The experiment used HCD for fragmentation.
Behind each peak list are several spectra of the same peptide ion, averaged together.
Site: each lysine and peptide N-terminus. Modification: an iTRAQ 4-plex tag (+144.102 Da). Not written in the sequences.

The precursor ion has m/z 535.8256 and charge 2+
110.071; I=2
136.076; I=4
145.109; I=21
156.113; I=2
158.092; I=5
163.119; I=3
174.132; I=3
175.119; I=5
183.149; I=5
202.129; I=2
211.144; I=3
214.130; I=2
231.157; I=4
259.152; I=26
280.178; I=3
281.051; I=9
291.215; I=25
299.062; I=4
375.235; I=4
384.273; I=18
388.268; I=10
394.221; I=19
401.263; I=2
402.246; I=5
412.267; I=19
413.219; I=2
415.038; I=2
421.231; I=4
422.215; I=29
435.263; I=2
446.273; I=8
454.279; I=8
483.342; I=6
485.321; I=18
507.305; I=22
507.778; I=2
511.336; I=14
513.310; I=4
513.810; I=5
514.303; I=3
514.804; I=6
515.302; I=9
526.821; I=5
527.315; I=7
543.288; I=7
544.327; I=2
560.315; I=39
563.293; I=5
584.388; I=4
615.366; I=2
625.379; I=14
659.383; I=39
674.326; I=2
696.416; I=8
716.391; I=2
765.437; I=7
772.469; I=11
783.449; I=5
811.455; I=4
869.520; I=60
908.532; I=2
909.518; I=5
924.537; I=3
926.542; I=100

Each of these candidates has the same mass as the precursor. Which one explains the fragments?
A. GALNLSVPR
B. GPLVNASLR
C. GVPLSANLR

Which one? B, GPLVNASLR.

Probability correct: 0.99
Matched peaks:
* 175.119 = y1+
* 375.235 = y3+
* 446.273 = y4+
* 560.315 = y5+
* 659.383 = y6+
* 772.469 = y7+
* 869.520 = y8+
* 435.263 = y8++
* 202.129 = b1+
* 412.267 = b3+
* 511.336 = b4+
* 625.379 = b5+
* 696.416 = b6+
* 783.449 = b7+
* 158.092 = y1-NH3+
* 543.288 = y5-NH3+
* 765.437 = b7-H2O+
* 384.273 = a3+
* 483.342 = a4+
* 526.821 = parent-H2O++
* 527.315 = parent-NH3++
* 183.149 = int(PL-CO)
* 211.144 = int(PL)
* 145.109 = whole tag